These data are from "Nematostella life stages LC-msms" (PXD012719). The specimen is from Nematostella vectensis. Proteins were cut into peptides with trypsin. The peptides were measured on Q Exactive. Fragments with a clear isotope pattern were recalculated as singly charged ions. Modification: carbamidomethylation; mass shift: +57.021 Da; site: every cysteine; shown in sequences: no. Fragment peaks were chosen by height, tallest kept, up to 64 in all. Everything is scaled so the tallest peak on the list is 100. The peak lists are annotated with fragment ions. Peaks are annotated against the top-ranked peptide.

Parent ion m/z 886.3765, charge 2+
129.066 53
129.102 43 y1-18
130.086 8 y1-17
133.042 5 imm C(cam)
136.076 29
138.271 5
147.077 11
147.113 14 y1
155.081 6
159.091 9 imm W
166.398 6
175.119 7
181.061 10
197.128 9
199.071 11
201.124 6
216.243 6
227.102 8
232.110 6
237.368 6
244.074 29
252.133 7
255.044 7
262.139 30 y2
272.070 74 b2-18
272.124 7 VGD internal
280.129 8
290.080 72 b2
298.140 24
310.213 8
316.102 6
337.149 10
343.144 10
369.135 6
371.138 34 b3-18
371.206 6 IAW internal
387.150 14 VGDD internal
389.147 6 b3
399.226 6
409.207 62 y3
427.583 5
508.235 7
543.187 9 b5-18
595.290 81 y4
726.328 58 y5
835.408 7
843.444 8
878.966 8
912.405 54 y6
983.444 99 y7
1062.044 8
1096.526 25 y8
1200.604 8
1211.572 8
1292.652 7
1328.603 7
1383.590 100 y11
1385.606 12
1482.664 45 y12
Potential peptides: {"ECVGDDIAWMWFDK": "high, 99%"}
Molecular formula: C80H110N18O24S2
Error: +0.2 ppm
Share of listed intensity explained: 69%
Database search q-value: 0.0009
From protein: phosphoenolpyruvate carboxykinase (GTP) (NEMVEDRAFT_v1g166171, A7S417)
Residues: 302-315
Specificity: one end was not made by the enzyme
Stretches of unproven order: E1-C2, G4-D6